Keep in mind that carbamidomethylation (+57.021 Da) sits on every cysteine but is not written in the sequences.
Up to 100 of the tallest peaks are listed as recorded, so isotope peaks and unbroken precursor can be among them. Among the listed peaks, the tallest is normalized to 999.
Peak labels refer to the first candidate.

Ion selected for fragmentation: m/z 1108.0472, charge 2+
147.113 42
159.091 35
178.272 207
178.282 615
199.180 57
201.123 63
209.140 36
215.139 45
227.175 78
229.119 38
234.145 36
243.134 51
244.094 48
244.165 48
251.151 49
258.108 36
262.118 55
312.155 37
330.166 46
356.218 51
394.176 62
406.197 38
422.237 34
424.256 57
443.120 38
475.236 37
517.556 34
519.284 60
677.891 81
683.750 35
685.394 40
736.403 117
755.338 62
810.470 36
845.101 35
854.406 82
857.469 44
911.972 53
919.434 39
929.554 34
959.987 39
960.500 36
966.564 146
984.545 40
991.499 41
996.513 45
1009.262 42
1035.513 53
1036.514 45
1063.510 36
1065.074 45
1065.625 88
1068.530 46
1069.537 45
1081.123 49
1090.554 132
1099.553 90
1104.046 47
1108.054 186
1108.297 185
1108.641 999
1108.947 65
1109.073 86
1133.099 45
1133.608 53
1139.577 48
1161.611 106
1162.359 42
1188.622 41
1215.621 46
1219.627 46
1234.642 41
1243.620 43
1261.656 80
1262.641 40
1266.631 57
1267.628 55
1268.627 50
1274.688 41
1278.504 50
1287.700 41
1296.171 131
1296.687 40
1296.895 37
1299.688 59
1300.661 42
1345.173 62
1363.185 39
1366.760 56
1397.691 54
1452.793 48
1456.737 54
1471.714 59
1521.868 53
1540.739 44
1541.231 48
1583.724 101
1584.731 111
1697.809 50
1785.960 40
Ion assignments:
y(14) isotope: 1584.73
y(14): 1583.72
y(7): 854.41
b(2): 227.18
y(3): 394.18
y(6): 755.34
b(4): 519.28
a(2): 199.18
b(3): 356.22
y(10): 1139.58
y(9): 1068.53
y(9) isotope: 1069.54
y(1): 147.11
y(4)-H2O: 475.24
y(2): 234.15
Top candidate: IIEYIGEEEATLVDFVCSK
Certainty: 0.99
Molecular formula: C99H155N21O34S | Calculated mass: 2214.0766 Da | Bond coverage: 11 of 18

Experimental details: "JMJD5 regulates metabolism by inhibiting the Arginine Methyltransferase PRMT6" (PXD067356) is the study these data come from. Species in the dataset: Homo sapiens and Mus musculus. Recorded for this sample: genotype: JMJD5 catalytically dead mutant. The proteins were cleaved with trypsin. Spectra were recorded on Orbitrap Fusion Lumos using HCD fragmentation.